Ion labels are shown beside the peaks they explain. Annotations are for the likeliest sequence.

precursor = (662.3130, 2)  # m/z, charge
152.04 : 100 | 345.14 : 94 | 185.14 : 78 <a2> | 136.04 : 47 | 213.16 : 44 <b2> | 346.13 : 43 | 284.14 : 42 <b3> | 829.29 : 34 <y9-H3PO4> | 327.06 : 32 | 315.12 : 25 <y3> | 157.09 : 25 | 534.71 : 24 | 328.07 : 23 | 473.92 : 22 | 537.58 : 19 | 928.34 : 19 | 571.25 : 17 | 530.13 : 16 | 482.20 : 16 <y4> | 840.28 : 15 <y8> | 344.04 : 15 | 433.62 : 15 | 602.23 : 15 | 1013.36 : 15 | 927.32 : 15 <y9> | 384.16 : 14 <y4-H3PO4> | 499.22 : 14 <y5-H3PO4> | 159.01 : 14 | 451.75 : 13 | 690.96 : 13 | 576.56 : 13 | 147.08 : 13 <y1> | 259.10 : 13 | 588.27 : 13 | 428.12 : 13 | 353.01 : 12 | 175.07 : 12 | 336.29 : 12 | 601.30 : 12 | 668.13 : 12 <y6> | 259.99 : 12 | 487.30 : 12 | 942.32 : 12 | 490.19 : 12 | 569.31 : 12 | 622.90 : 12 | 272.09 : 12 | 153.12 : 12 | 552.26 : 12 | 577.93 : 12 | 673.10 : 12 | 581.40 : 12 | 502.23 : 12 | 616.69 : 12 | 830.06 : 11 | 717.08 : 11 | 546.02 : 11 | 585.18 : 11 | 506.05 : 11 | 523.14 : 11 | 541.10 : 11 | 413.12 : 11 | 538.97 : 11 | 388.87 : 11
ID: VIAISGDADS(ph)PAK
Reliability: 0.99
Formula: C53H91N14O23P
Matched intensity: 25%
Bond coverage: 8 of 12
Protein's organism: Mus musculus
Neutral mass: 1322.611 Da

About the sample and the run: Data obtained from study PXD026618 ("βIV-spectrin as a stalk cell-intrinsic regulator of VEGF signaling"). Source organism: Mus musculus. Sample details: material: endothelial cells; extract: phosphopeptide enrichment, Fe-NTA. Analysis was carried out on Orbitrap Fusion Lumos. The fragment scans are low resolution (about ±0.5 m/z).